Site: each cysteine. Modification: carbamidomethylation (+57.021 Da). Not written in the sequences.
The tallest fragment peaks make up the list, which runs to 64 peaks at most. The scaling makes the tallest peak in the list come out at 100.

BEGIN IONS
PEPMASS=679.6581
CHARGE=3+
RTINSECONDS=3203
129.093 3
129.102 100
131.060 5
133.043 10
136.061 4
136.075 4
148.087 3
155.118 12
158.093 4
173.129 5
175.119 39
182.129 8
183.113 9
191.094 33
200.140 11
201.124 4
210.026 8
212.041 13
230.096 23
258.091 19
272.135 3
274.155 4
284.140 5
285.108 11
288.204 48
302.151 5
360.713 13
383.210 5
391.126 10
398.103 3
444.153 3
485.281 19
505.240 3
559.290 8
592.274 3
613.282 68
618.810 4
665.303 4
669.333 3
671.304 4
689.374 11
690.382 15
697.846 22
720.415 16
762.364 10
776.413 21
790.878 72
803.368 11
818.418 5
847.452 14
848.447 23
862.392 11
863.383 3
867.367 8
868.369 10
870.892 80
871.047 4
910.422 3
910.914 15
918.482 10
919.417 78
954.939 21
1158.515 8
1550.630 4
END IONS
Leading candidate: KAPCGEGTNTWDRFELR
Confidence: almost certain
Modifications: only the fixed ones; Elemental formula: C87H133N27O28S; Theoretical neutral mass: 2035.9534 Da; Mass error: -0.5 ppm; Intensity explained: 58%; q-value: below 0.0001; Stretches of unproven order: N9-D12, R13-E15
Identified fragments:
133.043 imm(C(cam))
158.093 y1-17
175.119 y1
182.129 b2-18
183.113 b2-17
200.140 b2
230.096 int PC-28
258.091 int PC
272.135 int DR
288.204 y2
360.713 y5^2
444.153 int PCGE
613.282 y15^3
618.810 y9^2
669.333 y10^2
697.846 y11^2
720.415 y5
762.364 y12^2
790.878 y13^2
818.418 y6-17
870.892 y14^2
910.422 y15-18^2
910.914 y15-17^2
919.417 y15^2
954.939 y16^2

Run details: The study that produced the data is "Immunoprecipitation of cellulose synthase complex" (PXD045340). The sample analysed here came from Arabidopsis thaliana. The sample: material: seedlings; genotype: expressing LTi6b-GFP; treatment: control bait LTi6b-GFP; time: 10 days old; extract: GFP-Trap immunoprecipitation, on-bead trypsin digest. Digestion was done with trypsin. Run on Q Exactive, fragmented with HCD.